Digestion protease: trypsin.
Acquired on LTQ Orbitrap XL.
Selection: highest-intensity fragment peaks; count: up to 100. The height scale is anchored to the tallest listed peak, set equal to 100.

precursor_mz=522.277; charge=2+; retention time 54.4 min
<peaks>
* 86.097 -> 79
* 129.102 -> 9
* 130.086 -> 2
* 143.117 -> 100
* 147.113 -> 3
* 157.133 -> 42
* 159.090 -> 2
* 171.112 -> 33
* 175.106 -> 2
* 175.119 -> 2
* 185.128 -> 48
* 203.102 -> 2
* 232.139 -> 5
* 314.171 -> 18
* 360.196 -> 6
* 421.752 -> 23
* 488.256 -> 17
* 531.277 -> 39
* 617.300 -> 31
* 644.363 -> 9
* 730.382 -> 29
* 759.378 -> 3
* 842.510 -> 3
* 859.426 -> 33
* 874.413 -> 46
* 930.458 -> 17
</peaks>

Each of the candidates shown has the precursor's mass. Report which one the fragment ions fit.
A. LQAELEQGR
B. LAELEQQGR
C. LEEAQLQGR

Option B, LAELEQQGR. How many b and y ions does each candidate match? 4 for A, 10 for B and 4 for C.

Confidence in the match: 99%
Fragment matches: 86.097 is Imm-L/I, 157.133 is a2, 175.119 is y1, 185.128 is b2, 232.139 is y2, 314.171 is b3, 360.196 is y3, 488.256 is y4, 617.300 is y5, 730.382 is y6, 859.426 is y7, 930.458 is y8